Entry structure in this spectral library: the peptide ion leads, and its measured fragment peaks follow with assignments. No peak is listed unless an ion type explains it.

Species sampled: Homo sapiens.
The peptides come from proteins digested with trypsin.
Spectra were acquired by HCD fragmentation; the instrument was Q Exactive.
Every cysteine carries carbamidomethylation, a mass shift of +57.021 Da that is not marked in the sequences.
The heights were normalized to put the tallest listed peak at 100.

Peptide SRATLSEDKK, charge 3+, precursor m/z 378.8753
<peaks>
102.055		9 imm. E
129.102		82 y1-H2O
129.594		13 y2-NH3 2+
130.086		14 y1-NH3
147.113		22 y1
227.113		12 b2-NH3
244.140		5 b2
257.196		5 y2-H2O
275.207		30 y2
303.658		10 y5 2+
315.178		9 b3
332.107		5 int. SED
388.229		18 a4
390.234		18 y3
398.214		24 b4-H2O
416.224		100 b4
501.264		7 y4-H2O
501.311		18 a5
519.277		13 y4
529.308		29 b5
588.295		7 y5-H2O
598.327		6 b6-H2O
606.308		59 y5
616.339		6 b6
719.388		5 y6
860.409		9 b8
</peaks>
Posterior probability: 99%

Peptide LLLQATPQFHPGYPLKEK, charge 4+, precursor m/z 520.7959
<peaks>
101.071		16 imm. Q
110.071		18 imm. H
120.081		15 imm. F
129.102		41 y1-H2O
130.086		7 y1-NH3
136.076		10 imm. Y
145.097		11 int. AT-CO
147.113		11 y1
155.081		10 int. PG
173.092		10 int. AT
199.180		100 a2
226.118		22 int. PQ
227.175		56 b2
242.150		31 int. LQ
257.139		6 int. FH-CO
258.145		12 y2-H2O
276.155		15 y2
285.134		10 int. FH
313.186		7 int. LQA
339.239		8 int. PLK
373.186		12 int. PQF
404.250		9 y3
426.271		7 int. LLQA
466.266		22 y8 2+
480.925		20 y12 3+
510.245		19 int. PQFH
614.386		26 y5
663.847		9 y11-NH3 2+
720.884		67 y12 2+
771.408		9 y13 2+
771.908		9 y13 2+ isotope
806.925		10 y14 2+
807.427		14 y14 2+ isotope
834.467		9 y7
862.444		11 y15-NH3 2+
931.523		66 y8
1068.585		8 y9
1215.647		8 y10
</peaks>
Posterior probability: 99%